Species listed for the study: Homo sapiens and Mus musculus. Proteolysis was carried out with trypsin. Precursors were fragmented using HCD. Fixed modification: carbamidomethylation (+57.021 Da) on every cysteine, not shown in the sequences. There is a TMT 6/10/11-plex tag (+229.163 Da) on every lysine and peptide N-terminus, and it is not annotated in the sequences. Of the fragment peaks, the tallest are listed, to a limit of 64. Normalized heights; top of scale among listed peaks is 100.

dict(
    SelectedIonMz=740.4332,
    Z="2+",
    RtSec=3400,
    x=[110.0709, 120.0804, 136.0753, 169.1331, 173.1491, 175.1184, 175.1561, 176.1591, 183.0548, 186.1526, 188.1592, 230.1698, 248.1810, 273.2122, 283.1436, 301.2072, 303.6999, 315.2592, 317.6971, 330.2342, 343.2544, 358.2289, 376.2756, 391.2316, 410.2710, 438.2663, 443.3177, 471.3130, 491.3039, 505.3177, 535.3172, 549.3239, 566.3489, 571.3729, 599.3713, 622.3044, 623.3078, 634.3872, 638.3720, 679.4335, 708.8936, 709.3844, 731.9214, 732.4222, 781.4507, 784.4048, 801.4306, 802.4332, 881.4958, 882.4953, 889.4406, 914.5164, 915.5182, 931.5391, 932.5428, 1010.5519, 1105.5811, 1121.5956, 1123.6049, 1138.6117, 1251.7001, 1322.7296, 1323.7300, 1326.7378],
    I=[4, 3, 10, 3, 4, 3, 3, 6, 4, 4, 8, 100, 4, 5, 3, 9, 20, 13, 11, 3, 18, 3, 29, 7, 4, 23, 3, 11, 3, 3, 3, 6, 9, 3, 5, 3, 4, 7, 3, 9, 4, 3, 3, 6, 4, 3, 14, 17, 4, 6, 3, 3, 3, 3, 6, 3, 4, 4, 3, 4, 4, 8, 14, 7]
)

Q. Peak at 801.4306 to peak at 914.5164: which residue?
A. A residue mass of 113.0841, that of leucine or isoleucine (L/I), matches the observed gap of 113.0858.

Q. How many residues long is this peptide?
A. 8 residues long.

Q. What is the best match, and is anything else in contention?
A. LQQSDIW[+3.9949]K
Match probability: 0.90

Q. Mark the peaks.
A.
* 230.1698 = whole tag
* 376.2756 = y1
* 343.2544 = b1
* 801.4306 = b5
* 315.2592 = a1
* 471.3130 = b2
* 566.3489 = y2
* 679.4335 = y3
* 549.3239 = y2-NH3
* 599.3713 = b3
* 881.4958 = y5
* 443.3177 = a2
* 571.3729 = a3
* 731.9214 = precursor-NH3^2
* 914.5164 = b6
* 784.4048 = b5-NH3

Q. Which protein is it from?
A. Heparan sulfate 2-O-sulfotransferase 1 (HS2ST1, Q7LGA3, Homo sapiens), residues 304 to 311 (not unique: other genes encoding it, 1).